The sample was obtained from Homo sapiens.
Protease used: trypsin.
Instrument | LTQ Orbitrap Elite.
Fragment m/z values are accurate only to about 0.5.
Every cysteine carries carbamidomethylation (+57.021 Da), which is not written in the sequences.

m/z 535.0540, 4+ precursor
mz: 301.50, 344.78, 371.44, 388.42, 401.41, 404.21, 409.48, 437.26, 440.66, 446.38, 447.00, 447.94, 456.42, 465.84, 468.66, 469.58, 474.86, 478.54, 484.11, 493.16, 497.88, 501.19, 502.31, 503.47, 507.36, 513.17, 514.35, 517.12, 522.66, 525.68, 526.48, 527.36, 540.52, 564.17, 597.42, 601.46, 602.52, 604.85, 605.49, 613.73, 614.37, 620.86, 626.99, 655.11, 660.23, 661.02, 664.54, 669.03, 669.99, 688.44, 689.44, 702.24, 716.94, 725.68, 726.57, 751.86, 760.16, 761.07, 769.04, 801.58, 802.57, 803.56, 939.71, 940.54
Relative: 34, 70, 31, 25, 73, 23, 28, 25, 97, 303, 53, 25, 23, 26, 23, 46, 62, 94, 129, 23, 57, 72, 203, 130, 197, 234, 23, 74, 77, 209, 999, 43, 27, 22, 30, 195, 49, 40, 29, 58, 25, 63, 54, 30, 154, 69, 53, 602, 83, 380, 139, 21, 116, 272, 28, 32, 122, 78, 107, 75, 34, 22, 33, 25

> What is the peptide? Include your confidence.
#1 QKIENKPLQEQLSVNQIK: 99%

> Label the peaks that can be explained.
- y3, 388.42
- y4, 502.31
- y5, 601.46
- y6, 688.44
- y7, 801.58
- b11^2, 669.03
- b11^3, 446.38
- b12^2, 725.68
- b13^2, 769.04
- b13^3, 513.17
- b13-H2O^2, 760.16
- y5 isotope, 602.52
- y6 isotope, 689.44
- y7 isotope, 802.57

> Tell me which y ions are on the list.
y3, y4, y5, y6 and y7.

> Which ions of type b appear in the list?
b11, b12 and b13.

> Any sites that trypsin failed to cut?
The count is 1, after K2.